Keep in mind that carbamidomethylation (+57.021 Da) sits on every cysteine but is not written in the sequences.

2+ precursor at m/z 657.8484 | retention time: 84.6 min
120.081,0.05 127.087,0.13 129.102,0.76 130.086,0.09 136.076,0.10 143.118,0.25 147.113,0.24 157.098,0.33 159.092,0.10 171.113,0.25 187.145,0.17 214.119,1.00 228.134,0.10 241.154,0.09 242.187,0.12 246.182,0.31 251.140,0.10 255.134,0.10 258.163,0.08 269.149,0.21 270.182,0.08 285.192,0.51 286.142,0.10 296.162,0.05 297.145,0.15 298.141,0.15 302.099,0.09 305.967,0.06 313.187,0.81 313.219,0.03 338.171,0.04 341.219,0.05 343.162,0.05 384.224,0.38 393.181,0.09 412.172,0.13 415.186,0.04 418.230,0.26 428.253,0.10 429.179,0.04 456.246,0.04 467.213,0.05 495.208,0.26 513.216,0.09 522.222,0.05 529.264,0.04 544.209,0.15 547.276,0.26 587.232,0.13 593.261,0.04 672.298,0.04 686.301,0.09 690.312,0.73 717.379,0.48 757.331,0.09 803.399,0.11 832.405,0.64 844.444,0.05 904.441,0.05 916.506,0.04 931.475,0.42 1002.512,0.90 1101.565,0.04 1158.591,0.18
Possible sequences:
* [Carbamyl]-LGVAVDGIEGDVK	strong
Precursor mass error: -0.3 ppm; Share of listed intensity explained: 67%; Bond coverage: 10 of 12; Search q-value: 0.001; Protein: Oxidoreductase (CD630_16230, Q186H7); Location: 656-668; Precursor neutral mass: 1313.682 Da
Assignments: 147.113 -> y1, 246.182 -> y2, 418.230 -> y4, 547.276 -> y5, 717.379 -> y7, 832.405 -> y8, 931.475 -> y9, 1002.512 -> y10, 1158.591 -> y12, 157.098 -> b1, 214.119 -> b2, 313.187 -> b3, 384.224 -> b4, 130.086 -> y1-NH3, 529.264 -> y5-H2O, 129.102 -> a1, 285.192 -> a3, 143.118 -> internal VA-CO, 171.113 -> internal VA, 228.134 -> internal GVA, 270.182 -> internal VAV, 286.142 -> internal AVD, 302.099 -> internal EGD, 343.162 -> internal AVDG, 415.186 -> internal DGIE

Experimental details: Sampled organism(s): Clostridioides difficile 630. The digest was prepared with trypsin. Data were collected with HCD fragmentation on Q Exactive HF.